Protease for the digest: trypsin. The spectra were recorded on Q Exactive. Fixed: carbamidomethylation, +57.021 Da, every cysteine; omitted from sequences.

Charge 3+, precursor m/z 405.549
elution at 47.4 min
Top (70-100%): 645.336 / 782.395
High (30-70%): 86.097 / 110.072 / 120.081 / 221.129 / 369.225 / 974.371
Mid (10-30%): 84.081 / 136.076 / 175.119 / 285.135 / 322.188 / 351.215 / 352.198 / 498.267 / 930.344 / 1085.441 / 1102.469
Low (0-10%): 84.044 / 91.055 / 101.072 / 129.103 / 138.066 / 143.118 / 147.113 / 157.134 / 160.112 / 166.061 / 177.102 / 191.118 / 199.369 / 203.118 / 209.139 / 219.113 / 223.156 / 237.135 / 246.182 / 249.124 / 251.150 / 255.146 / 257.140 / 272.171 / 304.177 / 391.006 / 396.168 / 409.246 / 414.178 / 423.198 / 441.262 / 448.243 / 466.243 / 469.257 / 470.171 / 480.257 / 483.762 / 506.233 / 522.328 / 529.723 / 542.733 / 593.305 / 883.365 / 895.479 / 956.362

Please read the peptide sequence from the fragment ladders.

The neutral mass of the precursor (m/z 405.549, 3+) is 1213.625 Da.

The y series goes from the C-terminus, and its starting value is water plus a proton (19.018):
y1 175.119: +156.101 = R
y2 272.171: +97.052 = P
y3 369.225: +97.054 = P
y4 498.267: +129.042 = E
y5 645.336: +147.069 = F
y6 782.395: +137.059 = H
y7 895.479: +113.084 = L/I
Final y -> MH+: 319.15 = a gap that could be R + Y

These singly charged ions give only part of the sequence: [319.15 Da]LHFEPPR. Any L could be I.

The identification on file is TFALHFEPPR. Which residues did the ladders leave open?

TFA accounts for the 319.15 gap (calc. 319.153).
The whole peptide comes to 1213.624 Da, against 1213.625 measured.

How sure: confident
Explained peaks: y6 at 782.395; y5 at 645.336; y3 at 369.225; H immonium at 110.072; a2 at 221.129; L/I immonium at 86.097; F immonium at 120.081; y4 at 498.267; int(ALH) at 322.188; y1 at 175.119; int(HF) at 285.135; y3-18 at 351.215; y3-17 at 352.198; E-18 immonium at 84.044; int(HF-28) at 257.140; int(LH) at 251.150; int(HFE-18) at 396.168; y2 at 272.171; y7(2+) at 448.243; y8(2+) at 483.762; int(FA) at 219.113; y7 at 895.479; b2 at 249.124; y2-17 at 255.146; int(HFE) at 414.178; int(LH-28) at 223.156; int(FALH) at 469.257; int(FA-28) at 191.118; y4-18 at 480.257
Apparently also in the isolation window: HVADLGVLYVK, charge 3, m/z 405.24; its peaks: y1 at 147.113; b2 at 237.135; y2 at 246.182; y3 at 409.246; b4 at 423.198; y4 at 522.328; b6 at 593.305